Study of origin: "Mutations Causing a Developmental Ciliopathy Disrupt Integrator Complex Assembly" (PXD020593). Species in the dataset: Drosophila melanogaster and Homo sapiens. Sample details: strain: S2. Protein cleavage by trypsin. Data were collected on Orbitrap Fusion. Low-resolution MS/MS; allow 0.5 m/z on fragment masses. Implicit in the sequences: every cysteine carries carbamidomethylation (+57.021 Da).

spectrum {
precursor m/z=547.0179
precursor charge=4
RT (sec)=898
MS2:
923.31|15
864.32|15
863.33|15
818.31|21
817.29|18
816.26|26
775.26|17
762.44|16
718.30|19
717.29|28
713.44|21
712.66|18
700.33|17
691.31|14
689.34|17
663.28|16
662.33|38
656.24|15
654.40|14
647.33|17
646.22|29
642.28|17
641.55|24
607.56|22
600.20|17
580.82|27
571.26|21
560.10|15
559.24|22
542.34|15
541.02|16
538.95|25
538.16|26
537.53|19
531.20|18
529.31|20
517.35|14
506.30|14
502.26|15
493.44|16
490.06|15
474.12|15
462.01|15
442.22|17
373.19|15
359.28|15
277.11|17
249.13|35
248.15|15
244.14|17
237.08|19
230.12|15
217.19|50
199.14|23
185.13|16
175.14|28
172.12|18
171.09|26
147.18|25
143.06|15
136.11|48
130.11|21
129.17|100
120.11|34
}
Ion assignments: {"147.18": "y1+ +K", "248.15": "y2+ +T", "717.29": "y6+", "818.31": "y7+ +T", "531.20": "y9++ +DK", "580.82": "y10++ +V", "762.44": "y13++ +VTY", "373.19": "b3+ +MIQ", "502.26": "b4+ +E", "129.17": "y1-H2O+", "230.12": "y2-H2O+", "700.33": "y6-NH3+", "217.19": "a2+", "359.28": "y6++ or y3-H2O+", "662.33": "b5+ or y11++", "136.11": "imm Y"}
Top candidate: MIQECVTYVDKTPDKETK
How sure: 99%
Modified residues: only the fixed ones
Precursor mass error: -0.8 ppm
Bond coverage: 9 of 17
Protein's organism: Drosophila melanogaster
Observed mass: 2184.042 Da
Order not shown by the fragments: M1-Q3, V6-Y8, D10-K11, P13-E16